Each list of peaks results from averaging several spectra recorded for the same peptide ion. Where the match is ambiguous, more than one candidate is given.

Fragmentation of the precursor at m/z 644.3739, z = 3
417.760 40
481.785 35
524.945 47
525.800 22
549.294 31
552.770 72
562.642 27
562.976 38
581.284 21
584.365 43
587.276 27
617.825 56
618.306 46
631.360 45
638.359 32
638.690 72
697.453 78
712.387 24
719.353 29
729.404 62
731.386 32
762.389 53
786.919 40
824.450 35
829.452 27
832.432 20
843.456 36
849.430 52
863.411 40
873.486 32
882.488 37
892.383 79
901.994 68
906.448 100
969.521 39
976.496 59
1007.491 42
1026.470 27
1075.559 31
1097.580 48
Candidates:
1. KGVSLVLHGASGLSHELVK: 99%
PTMs: none
Formula: C86H147N25O25
Monoisotopic mass: 1930.1000 Da
Cleavages seen: 10 of 18
Peaks accounted for: b_8++ at 417.760, b_10++ at 481.785, y_11++ at 549.294, b_6 at 584.365, y_12++ at 617.825, parent-H2O+++ at 638.359, parent-NH3+++ at 638.690, b_7 at 697.453, y_6 at 712.387, b_16++ at 786.919, b_17++ at 843.456, y_17++ at 873.486, y_8 at 882.488, y_18++ at 901.994, y_9 at 969.521, y_11 at 1097.580

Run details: Sample from Zea mays. The peptide ions were fragmented by CID.